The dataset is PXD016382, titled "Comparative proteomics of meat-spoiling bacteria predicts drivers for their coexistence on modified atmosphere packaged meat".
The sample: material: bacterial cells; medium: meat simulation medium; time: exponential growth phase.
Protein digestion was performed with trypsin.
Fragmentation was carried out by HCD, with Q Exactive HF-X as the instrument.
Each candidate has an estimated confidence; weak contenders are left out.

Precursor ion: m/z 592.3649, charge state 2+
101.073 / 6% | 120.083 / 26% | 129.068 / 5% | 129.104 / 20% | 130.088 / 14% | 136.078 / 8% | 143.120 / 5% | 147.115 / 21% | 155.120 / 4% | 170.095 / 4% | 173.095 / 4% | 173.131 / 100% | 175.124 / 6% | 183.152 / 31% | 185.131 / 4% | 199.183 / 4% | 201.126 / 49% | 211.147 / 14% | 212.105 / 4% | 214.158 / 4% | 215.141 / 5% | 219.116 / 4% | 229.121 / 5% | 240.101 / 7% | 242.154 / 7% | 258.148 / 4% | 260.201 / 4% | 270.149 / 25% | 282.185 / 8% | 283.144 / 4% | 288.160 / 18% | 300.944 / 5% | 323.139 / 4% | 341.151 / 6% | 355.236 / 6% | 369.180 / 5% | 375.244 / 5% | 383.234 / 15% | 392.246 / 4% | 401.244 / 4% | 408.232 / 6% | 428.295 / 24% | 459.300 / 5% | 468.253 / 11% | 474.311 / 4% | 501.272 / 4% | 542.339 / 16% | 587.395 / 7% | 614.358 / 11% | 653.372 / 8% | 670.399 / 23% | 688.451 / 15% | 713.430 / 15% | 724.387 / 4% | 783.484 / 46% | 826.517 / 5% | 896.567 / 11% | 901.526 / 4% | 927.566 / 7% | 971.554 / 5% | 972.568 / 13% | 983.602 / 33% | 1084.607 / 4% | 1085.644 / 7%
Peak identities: 147.115: y1; 260.201: y2; 428.295: y4; 542.339: y5; 670.399: y6; 783.484: y7; 392.246: y7++; 896.567: y8; 983.602: y9; 201.126: b2; 288.160: b3; 401.244: b4; 129.104: y1-H2O; 130.088: y1-NH3; 653.372: y6-NH3; 270.149: b3-H2O; 383.234: b4-H2O; 173.131: a2; 185.131: int(AI); 212.105: int(NP); 214.158: int(LQ-CO); 242.154: int(LQ); 282.185: int(PAI); 283.144: int(NPA); 355.236: int(ILQ); 101.073: imm. Q
Leading candidate: SLSILQNPAIK (high)
Modified residues: none; Theoretical neutral mass: 1182.6972 Da; Precursor error: +15.2 ppm; Matched intensity: 62%; Cleavages seen: 8 of 10; Residues the ladder does not order: S1-L2, P8-A9